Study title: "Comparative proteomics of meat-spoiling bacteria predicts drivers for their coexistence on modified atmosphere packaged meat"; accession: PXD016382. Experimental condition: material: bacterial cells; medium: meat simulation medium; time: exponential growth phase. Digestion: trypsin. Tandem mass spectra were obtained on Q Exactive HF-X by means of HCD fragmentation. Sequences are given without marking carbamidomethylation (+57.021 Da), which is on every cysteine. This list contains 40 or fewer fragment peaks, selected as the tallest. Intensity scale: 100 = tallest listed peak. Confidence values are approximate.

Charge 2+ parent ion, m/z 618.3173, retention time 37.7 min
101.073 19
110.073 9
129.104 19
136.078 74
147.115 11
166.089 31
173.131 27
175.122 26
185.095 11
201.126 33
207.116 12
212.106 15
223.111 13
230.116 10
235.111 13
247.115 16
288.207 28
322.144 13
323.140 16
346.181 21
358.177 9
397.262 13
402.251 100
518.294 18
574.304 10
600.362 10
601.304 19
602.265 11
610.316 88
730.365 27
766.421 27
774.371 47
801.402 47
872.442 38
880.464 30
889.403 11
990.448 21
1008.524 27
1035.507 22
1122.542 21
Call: ISYAASMDHLK (0.99)
Modified residues: none; Monoisotopic mass: 1234.6016 Da; Error: +14.9 ppm; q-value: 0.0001; Measured neutral mass: 1234.620 Da; Order taken from the database: S6-D8, H9-L10
What each peak is:
  110.073 imm(H)
  129.104 y1-H2O
  136.078 imm(Y)
  147.115 y1
  173.131 a2
  201.126 b2
  212.106 AAS-H2O internal
  230.116 AAS internal
  322.144 SYA internal
  346.181 b3-H2O
  397.262 y3
  730.365 y6
  801.402 y7
  872.442 y8
  1035.507 y9
  1122.542 y10